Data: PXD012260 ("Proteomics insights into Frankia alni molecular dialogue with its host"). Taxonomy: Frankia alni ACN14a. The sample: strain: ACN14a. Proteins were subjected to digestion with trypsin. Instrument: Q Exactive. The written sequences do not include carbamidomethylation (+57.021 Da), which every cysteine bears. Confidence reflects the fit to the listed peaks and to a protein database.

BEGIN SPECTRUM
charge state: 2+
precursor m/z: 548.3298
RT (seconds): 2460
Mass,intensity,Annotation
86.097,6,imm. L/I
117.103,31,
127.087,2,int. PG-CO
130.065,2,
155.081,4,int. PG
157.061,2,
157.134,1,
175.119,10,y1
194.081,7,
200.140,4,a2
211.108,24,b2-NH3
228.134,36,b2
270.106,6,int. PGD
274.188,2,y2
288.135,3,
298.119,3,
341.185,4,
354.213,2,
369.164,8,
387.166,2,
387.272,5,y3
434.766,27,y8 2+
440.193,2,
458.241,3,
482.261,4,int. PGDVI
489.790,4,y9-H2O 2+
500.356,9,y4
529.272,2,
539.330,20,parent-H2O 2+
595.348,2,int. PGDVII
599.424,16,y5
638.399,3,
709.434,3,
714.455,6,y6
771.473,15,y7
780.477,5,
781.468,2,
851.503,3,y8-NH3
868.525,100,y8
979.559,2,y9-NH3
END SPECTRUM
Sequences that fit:
#1 VQPGDVIIVR - confident, 99%
Calculated monoisotopic mass: 1094.6448 Da
Precursor error: +0.2 ppm
Explained intensity: 78%
Bond coverage: 8 of 9
Observed mass: 1094.645 Da
Stretches of unproven order: V1-Q2
Another precursor seems to contribute: EWAAVPAPVR (2+), giving 387.166 is b3 | 638.399 is y6 | 709.434 is y7 | 780.477 is y8